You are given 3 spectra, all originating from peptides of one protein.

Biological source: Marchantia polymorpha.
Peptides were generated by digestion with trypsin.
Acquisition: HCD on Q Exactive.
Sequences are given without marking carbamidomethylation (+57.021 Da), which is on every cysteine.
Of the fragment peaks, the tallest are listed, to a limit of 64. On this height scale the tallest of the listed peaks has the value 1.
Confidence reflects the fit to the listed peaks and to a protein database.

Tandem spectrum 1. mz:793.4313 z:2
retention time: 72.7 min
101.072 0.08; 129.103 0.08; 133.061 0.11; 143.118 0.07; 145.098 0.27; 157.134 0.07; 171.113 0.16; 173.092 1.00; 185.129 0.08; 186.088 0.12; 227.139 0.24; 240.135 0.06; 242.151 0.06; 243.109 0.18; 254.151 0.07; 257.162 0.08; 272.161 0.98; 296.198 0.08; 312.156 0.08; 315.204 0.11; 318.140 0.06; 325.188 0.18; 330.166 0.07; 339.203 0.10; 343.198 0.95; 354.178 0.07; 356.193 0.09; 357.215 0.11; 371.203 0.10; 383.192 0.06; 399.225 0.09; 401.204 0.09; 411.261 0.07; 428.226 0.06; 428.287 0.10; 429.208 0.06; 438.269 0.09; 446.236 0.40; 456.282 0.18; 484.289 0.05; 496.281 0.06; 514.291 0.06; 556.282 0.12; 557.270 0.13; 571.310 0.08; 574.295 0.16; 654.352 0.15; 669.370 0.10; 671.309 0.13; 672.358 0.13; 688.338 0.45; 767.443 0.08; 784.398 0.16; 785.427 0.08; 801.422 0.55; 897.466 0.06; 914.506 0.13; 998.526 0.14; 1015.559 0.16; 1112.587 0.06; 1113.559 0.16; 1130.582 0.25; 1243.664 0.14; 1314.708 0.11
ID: TAVAIDTILNQKGQN (0.99)
Peak labels:
101.072 immonium Q
133.061 y1
143.118 AV-CO internal
145.098 a2
157.134 AI-CO internal
171.113 AV internal
173.092 b2
185.129 AI internal
186.088 GQ internal
242.151 AVA internal
243.109 y2-H2O
254.151 b3-H2O
257.162 QK internal
272.161 b3
312.156 IDT-H2O internal
315.204 a4
318.140 y3
325.188 b4-H2O
330.166 IDT internal
343.198 b4
356.193 LNQ internal
371.203 NQK internal
399.225 VAID internal
401.204 AIDT internal
428.226 y4-H2O
428.287 a5
429.208 y4-NH3
438.269 b5-H2O
446.236 y4
456.282 b5
484.289 LNQK internal
557.270 y5-NH3
571.310 b6
574.295 y5
654.352 b7-H2O
671.309 y6-NH3
672.358 b7
688.338 y6
784.398 y7-NH3
801.422 y7
914.506 y8
998.526 y9-NH3
1015.559 y9
1113.559 y10-NH3
1130.582 y10
1243.664 y11
1314.708 y12

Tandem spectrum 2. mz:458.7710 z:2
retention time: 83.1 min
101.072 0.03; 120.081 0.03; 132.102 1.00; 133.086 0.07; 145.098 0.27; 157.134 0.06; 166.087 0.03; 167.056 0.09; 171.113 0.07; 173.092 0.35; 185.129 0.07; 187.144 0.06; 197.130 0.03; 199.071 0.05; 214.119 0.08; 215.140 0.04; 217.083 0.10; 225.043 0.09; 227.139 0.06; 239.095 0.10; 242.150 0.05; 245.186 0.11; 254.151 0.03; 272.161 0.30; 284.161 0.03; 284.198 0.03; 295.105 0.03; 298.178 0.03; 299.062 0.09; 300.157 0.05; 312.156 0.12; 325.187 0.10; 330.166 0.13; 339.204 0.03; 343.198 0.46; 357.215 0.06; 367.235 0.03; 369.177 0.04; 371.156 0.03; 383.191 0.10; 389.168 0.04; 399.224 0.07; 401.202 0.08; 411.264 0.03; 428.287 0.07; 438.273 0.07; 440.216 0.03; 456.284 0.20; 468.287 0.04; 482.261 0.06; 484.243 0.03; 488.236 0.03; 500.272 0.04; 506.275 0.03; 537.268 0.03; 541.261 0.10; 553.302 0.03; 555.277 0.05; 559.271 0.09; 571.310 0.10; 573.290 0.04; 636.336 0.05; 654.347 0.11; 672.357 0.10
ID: TAVAIDTIL (0.99)
Peak labels:
132.102 y1
145.098 a2
157.134 AI-CO internal
171.113 AV internal
173.092 b2
185.129 AI internal
187.144 TI-CO internal
197.130 TI-H2O internal
199.071 DT-H2O internal
215.140 TI internal
217.083 DT internal
242.150 AVA internal
245.186 y2
254.151 b3-H2O
272.161 b3
284.198 VAI internal
300.157 AID internal
312.156 IDT-H2O internal
325.187 b4-H2O
330.166 IDT internal
343.198 b4
399.224 VAID internal
401.202 AIDT internal
428.287 a5
438.273 b5-H2O
456.284 b5
553.302 b6-H2O
571.310 b6
654.347 b7-H2O
672.357 b7

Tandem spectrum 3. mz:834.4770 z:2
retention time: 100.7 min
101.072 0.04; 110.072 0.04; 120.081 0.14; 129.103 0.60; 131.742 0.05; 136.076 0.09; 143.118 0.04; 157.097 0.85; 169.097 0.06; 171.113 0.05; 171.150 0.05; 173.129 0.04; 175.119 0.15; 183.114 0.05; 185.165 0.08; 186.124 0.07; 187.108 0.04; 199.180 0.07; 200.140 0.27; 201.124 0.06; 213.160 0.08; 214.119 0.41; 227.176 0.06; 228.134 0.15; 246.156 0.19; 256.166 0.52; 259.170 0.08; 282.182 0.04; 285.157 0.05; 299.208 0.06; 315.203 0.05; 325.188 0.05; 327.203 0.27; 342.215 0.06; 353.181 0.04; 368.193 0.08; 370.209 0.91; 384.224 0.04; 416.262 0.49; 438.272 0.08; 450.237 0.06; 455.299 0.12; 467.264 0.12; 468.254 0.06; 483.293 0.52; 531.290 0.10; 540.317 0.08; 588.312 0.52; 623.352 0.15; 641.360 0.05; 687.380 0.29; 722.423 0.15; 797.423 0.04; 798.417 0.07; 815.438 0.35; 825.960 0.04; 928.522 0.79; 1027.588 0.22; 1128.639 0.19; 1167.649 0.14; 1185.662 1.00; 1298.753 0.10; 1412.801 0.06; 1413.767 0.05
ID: (carb)-IVNIGTVLQVGDGIAR (0.90)
Peak labels:
101.072 immonium Q
129.103 a1
143.118 IG-CO internal
157.097 b1
171.113 IG internal
173.129 TV-CO internal
175.119 y1
183.114 TV-H2O internal
185.165 VL-CO internal
186.124 VN-CO internal
200.140 NI-CO internal
201.124 TV internal
213.160 VL internal
214.119 VN internal
228.134 NI internal
246.156 y2
256.166 b2
285.157 NIG internal
327.203 VNI internal
342.215 a3
353.181 b3-NH3
370.209 b3
384.224 VNIG internal
416.262 y4
455.299 a4
483.293 b4
531.290 y5
540.317 b5
588.312 y6
623.352 b6-H2O
641.360 b6
687.380 y7
722.423 b7-H2O
797.423 y8-H2O
798.417 y8-NH3
815.438 y8
825.960 parent-NH3²⁺
928.522 y9
1027.588 y10
1128.639 y11
1167.649 y12-H2O
1185.662 y12
1298.753 y13
1412.801 y14

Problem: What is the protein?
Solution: ATP synthase subunit alpha, chloroplastic (atpA, P06283).

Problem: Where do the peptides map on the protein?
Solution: IVNIGTVLQVGDGIAR (26-41), TAVAIDTIL (177-185), TAVAIDTILNQKGQN (177-191).

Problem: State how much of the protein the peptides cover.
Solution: Sequence coverage: 31/507 residues, 6%.